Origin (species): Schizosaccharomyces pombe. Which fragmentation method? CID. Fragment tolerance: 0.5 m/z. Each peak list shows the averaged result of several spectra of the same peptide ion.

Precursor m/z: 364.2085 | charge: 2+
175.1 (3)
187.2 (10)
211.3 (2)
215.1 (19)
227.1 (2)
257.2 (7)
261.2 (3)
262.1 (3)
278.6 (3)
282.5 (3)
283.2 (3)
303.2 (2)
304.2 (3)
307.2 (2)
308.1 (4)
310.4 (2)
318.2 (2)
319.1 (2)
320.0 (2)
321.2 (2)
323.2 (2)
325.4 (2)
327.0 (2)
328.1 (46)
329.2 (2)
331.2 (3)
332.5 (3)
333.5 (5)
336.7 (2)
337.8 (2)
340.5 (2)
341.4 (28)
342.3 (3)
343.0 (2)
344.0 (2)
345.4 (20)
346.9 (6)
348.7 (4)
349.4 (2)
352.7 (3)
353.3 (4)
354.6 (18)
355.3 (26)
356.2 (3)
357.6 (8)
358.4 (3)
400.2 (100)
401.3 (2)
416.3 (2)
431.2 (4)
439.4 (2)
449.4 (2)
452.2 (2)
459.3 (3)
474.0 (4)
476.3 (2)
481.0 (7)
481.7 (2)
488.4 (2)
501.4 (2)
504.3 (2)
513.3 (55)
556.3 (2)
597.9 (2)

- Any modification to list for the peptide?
  No, nothing to report.

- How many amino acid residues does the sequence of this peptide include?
  7 residues.

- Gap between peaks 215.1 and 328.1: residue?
  A residue mass of 113.1, that of leucine or isoleucine (L/I), matches the observed gap of 113.0.

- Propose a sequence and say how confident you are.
  DVIPAGR (probable)

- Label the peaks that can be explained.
  y1 = 175.1, a2 = 187.2, b2 = 215.1, b3 = 328.1, precursor-H2O 2+ = 355.3, y4 = 400.2, y4 13C = 401.3, y5 = 513.3

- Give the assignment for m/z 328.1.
  You are looking at b3 at m/z 328.1, which corresponds to the first 3 residues (DVI), charge 1+.

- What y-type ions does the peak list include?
  y1, y4 and y5.

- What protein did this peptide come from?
  L-2-aminoadipate reductase (lys1, P40976), residues 633 to 639.